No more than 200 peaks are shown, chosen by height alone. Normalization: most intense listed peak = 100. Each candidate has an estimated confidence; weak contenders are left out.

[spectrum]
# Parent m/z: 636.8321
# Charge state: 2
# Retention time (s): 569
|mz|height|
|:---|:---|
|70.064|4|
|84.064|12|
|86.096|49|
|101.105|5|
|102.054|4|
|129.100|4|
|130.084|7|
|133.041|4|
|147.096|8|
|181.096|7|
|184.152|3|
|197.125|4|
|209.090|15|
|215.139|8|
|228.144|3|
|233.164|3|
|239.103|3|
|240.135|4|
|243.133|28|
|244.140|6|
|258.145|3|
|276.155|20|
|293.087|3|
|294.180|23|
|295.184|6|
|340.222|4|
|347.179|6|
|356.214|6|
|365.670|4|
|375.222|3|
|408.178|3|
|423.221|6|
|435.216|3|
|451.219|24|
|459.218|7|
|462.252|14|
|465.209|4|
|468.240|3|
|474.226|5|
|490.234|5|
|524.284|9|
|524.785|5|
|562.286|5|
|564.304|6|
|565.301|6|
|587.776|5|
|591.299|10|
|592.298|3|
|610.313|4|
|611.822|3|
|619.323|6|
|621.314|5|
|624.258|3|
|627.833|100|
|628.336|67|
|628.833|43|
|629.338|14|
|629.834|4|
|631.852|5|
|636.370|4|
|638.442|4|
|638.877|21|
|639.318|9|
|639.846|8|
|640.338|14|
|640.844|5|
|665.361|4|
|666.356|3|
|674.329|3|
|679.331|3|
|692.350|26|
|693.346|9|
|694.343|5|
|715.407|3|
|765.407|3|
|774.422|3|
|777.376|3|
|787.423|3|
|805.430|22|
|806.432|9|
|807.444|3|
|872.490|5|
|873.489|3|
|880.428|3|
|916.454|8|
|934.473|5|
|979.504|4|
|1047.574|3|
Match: QPLELTESVEK
Chance of being right: 99%
Molecular formula: C55H93N13O21; Calculated mass: 1271.6609 Da; Mass error: -8.8 ppm; Intensity explained: 64%; Protein match: Small ribosomal subunit protein uS9 (rpsI, Q88N96); Location: 50-60; Protein's organism: Pseudomonas putida; Precursor neutral mass: 1271.650 Da; Order taken from the database: Q1-P2, E10-K11
Labelled peaks:
y2 276.16
y3 375.22
y4 462.25
y5 591.30
y6 692.35
y7 805.43
y8 934.47
y9 1047.57
y9++ 524.28
b4 468.24
y1-NH3 130.08
y2-H2O 258.15
y6-H2O 674.33
y7-H2O 787.42
y8-H2O 916.45
y8-NH3++ 459.22
b2-NH3 209.09
b4-NH3 451.22
b5-NH3 564.30
b6-NH3 665.36
b8-H2O 880.43
b9-H2O 979.50
precursor-H2O++ 627.83
internal-LT 215.14
internal-LE 243.13
imm. P 70.06
imm. L/I 86.10
imm. E 102.05
y9++ iso1 524.79
y5 iso1 592.30
precursor-H2O++ iso1 628.34
precursor-H2O++ iso2 628.83
precursor-H2O++ iso3 629.34
y7 iso1 806.43

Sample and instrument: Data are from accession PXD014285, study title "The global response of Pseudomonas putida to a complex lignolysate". The biological source of the sample is Pseudomonas putida KT2440. Sample conditions: strain: KT2440; material: cell pellet; time: 10 hours. The proteins underwent trypsin digestion. MS used: 6550 iFunnel Q-TOF LC/MS.